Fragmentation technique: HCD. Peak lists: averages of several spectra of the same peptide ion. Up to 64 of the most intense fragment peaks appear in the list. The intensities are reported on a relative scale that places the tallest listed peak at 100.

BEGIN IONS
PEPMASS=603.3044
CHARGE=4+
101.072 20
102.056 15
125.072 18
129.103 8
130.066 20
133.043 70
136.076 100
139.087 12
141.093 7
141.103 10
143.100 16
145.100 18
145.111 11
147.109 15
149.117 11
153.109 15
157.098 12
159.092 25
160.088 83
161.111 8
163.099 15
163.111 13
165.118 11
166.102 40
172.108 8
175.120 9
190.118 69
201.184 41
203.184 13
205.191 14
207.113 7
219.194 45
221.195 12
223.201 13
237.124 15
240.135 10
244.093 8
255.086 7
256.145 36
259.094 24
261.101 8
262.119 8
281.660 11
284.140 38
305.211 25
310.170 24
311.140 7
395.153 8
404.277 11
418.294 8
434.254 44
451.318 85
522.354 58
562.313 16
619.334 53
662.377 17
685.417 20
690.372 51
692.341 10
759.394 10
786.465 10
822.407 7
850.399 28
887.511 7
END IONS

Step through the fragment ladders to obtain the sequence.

With m/z 603.3044 and charge 4+, the precursor has a neutral mass of 2409.188 Da.

y series, C-terminal end first, starting from the mass of water plus a proton (19.018):
y1 451.318: +432.300 = K(+304.21)
y2 522.354: +71.036 = A
y3 685.417: +163.063 = Y
y4 786.465: +101.048 = T
y5 887.511: +101.046 = T
End of the y ladder to MH+: 1522.68 = a stretch that the mass alone does not identify

For the b series, read from the N-terminus and start from a proton (1.007):
b1 434.254: +433.247 = E with the terminal +304.21
b2 562.313: +128.059 = Q
b3 619.334: +57.021 = G
b4 690.372: +71.038 = A
b(n) 850.399: +160.027 = a gap consistent with C + G

Across the two ladders, b 850.399 to the complement of y 887.511: 673.29 = a stretch that the mass alone does not identify

Putting the steps together: (+304.21)-EQGA[160.027][673.29]TTYAK(+304.21). This is not a full sequence.

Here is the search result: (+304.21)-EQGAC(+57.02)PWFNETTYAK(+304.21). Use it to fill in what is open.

C(+57.02) weighs 160.031, for the gap of 160.027.
PWFNE weighs 673.286, for the gap of 673.29.
Whole peptide: calculated 2409.188 Da, measured 2409.188.

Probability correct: 0.99
Fragment ions: 101.072 (Imm-Q) | 102.056 (Imm-E) | 133.043 (Imm-C(cam)) | 136.076 (Imm-Y) | 159.092 (Imm-W) | 305.211 (whole tag) | 434.254 (b1) | 451.318 (y1) | 522.354 (y2) | 562.313 (b2) | 619.334 (b3) | 662.377 (a4) | 685.417 (y3) | 690.372 (b4) | 786.465 (y4) | 822.407 (a5) | 850.399 (b5) | 887.511 (y5)